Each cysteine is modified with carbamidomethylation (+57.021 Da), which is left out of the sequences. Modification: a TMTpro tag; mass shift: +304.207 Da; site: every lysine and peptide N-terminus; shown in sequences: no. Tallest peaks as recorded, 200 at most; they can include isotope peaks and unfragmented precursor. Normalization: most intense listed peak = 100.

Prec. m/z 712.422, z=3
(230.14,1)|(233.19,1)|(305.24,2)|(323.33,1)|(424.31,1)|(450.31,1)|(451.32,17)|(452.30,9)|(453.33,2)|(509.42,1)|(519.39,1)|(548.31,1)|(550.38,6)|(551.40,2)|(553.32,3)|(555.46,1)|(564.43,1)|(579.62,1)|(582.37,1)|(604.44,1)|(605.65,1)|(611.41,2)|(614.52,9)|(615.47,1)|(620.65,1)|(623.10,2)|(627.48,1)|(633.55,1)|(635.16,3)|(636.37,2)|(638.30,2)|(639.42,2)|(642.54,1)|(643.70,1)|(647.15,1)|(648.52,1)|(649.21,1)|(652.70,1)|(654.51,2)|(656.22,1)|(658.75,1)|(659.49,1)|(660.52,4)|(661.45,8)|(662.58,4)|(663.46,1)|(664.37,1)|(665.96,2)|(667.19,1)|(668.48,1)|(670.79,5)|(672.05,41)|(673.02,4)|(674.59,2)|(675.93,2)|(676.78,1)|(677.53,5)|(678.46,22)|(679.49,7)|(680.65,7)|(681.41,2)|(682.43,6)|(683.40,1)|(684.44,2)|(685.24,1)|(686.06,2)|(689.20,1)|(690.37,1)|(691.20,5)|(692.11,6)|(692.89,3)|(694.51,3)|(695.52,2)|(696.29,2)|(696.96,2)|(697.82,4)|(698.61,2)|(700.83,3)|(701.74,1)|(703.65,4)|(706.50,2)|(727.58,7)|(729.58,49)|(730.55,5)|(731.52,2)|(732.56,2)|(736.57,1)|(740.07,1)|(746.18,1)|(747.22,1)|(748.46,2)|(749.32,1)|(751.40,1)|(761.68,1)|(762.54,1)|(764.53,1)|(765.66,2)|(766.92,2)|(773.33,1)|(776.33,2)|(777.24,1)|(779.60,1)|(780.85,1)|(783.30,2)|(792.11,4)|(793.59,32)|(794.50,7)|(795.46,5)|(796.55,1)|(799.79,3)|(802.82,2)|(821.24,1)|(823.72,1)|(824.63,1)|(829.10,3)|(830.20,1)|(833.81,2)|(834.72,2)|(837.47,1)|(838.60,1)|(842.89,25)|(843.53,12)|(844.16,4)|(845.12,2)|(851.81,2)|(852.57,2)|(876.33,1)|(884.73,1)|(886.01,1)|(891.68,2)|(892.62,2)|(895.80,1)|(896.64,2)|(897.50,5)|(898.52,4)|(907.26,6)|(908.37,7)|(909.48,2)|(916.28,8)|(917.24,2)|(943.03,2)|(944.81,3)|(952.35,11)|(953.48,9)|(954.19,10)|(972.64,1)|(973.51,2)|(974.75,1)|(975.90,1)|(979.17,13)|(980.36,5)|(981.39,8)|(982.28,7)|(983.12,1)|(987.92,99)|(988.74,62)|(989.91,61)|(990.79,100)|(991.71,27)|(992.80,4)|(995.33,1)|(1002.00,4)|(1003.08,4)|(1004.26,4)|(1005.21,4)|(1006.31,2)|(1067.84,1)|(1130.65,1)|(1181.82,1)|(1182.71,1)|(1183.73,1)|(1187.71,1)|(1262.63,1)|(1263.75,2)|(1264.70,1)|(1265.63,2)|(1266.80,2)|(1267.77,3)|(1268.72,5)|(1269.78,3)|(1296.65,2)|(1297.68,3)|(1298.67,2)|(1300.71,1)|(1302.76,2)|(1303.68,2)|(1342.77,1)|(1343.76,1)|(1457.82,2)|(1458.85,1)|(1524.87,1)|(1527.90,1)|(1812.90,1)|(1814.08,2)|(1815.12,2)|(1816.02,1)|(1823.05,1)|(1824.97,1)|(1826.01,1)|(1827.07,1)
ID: FTELKDDQVK, almost certain
PTMs: only the fixed ones
Monoisotopic mass: 2134.2456 Da
Intensity explained: 25%
Backbone bonds with an ion: 7 of 9
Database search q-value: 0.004
Protein match: Hexokinase-1 (HK1, P19367)
Residues: 11-20
Species: Homo sapiens
Neutral mass: 2134.244 Da
Stretches of unproven order: F1-T2, L4-K5
Peak annotations:
729.58,b7++
672.05,b6++
793.59,b8++ or y4+
842.89,b9++ or y9++
678.46,y3+
451.32,y1+
614.52,b5++
661.45,y3-NH3+
679.49,y3+ isotope
908.37,y5+
727.58,y7++
682.43,b3+
550.38,y2+
792.11,y8++
662.58,y3-NH3+ isotope
660.52,y3-H2O+
553.32,b2+
909.48,y5+ isotope
551.40,y2+ isotope
683.40,b3+ isotope

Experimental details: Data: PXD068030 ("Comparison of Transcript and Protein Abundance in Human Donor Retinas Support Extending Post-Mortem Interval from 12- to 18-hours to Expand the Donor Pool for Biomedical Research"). Sample: Homo sapiens. The study tested whether extending the post-mortem interval from 12 to 18 hours changes transcript and protein abundance in human donor retinas. Paired eyes from 7 donors were used: the right eye retina was preserved at 12 hours and the left eye at 18 hours. Proteins were measured by TMTpro 16-plex quantitative proteomics, with all samples in one multiplex split into high-pH fractions. Retina punches were lysed in SDS/TEAB by bead beating and sonication, then S-Trap trypsin digested and TMTpro 16-plex labelled. The mixture was split into 20 online high-pH fractions, then run on low-pH 140-min RP LC on an Orbitrap Eclipse with SPS-MS3. Sample conditions: material: retina (macular punch inferior to fovea); mixed in multiplex: post-mortem interval 12 h and 18 h, 7 donors; fraction: high pH fraction 31% acetonitrile. The sample was digested using trypsin. MS instrument: Orbitrap Eclipse | fragmentation: CID. MS2 resolution: low (0.5 m/z tolerance).